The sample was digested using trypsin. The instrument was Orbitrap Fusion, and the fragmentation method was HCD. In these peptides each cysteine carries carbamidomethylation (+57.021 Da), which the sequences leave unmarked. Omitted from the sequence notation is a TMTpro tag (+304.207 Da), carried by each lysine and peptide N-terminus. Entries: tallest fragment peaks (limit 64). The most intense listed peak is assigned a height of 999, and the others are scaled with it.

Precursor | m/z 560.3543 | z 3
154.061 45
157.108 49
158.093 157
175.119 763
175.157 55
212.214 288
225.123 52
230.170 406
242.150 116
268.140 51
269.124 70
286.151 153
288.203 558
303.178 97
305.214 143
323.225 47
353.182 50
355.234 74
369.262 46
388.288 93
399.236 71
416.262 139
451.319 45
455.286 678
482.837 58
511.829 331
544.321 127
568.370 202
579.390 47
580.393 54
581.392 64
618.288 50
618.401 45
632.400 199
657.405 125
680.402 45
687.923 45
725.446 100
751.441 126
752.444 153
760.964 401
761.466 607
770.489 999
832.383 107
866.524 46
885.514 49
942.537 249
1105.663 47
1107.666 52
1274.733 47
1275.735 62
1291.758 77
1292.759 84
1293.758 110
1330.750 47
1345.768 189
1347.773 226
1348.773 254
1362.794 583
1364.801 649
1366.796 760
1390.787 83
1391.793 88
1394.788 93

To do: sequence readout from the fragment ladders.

A precursor at m/z 560.3543 with charge 3+ means a neutral mass of 1678.041 Da.

The y ions, taken from the C-terminus, build up from water plus a proton (19.018):
y1 175.119: +156.101 = R
y2 303.178: +128.059 = Q
y3 416.262: +113.084 = L/I
y4 544.321: +128.059 = Q
y5 657.405: +113.084 = L/I
y6 770.489: +113.084 = L/I
y7 885.514: +115.025 = D
y8 942.537: +57.023 = G
From the final y ion to the whole peptide (MH+): 736.51 = K(+304.21) with the terminal +304.21

The peptide matched here is KGDIIQLQR; its mass is calculated as 1678.039 Da. Note that the steps do not separate L from I.

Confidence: firm
Assignments: 157.108 y1-18; 158.093 y1-17; 175.119 y1; 286.151 y2-17; 303.178 y2; 305.214 tag ion; 355.234 IIQ internal; 369.262 b1(2+); 399.236 y3-17; 416.262 y3; 455.286 b3(2+); 511.829 b4(2+); 544.321 y4; 568.370 b5(2+); 632.400 b6(2+); 657.405 y5; 770.489 y6; 885.514 y7; 942.537 y8